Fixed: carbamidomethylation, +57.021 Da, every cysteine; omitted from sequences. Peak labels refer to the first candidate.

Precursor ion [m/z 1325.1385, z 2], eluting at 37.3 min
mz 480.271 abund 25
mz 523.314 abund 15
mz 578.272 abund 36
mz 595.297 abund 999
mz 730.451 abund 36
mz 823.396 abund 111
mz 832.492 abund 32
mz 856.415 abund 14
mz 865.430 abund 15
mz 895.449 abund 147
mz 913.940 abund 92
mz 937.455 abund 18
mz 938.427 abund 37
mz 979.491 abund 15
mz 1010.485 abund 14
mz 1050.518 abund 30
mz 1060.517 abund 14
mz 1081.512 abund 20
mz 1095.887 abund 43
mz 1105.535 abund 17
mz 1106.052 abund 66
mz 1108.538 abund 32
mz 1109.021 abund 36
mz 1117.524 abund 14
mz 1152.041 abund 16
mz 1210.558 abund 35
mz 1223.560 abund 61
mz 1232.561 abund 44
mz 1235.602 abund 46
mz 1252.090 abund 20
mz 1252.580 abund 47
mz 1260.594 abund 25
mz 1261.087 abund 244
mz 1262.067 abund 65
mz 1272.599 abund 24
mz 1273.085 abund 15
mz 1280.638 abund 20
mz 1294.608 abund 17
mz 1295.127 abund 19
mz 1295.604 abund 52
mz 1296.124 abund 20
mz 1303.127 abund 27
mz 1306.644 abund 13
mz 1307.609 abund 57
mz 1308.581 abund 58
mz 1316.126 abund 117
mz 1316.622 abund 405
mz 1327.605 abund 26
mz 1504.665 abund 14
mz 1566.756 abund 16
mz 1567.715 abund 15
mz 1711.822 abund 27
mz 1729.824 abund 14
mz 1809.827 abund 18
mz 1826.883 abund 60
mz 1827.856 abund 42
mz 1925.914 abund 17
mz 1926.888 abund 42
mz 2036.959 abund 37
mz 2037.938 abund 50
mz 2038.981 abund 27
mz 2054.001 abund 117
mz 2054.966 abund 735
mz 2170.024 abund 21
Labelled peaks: 480.271 [b4], 578.272 [b5-NH3], 595.297 [b5], 823.396 [y7], 856.415 [b14^2+], 913.940 [b15^2+], 938.427 [y8], 1108.538 [b18^2+], 1223.560 [b20^2+], 1252.090 [b21^2+], 1316.126 [p-H2O^2+], 1316.622 [p-NH3^2+], 1327.605 [y11], 1711.822 [b14], 1809.827 [b15-NH3], 1826.883 [b15], 2036.959 [y17-H2O], 2037.938 [y17-NH3], 2054.966 [y17], 2170.024 [y18]
Match: RVSHDPFAQQRPYEN[+0.9840]FQNTEGK (0.90)
Modified residues: deamidation on N15
Molecular formula: C115H169N35O38
Explained intensity: 64%
Bonds covered: 8 of 21
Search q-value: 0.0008
Source protein: Receptor-interacting serine/threonine-protein kinase 1 (RIPK1, Q13546)
Residues: 414-435
Organism: Homo sapiens
Order not fixed by the main ion series: R1-H4, P6-R11, P12-E14, F16-N18, T19-E20

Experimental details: Species sampled: Homo sapiens. Proteins were digested with trypsin. Fragmentation by HCD; spectra measured on Orbitrap Fusion.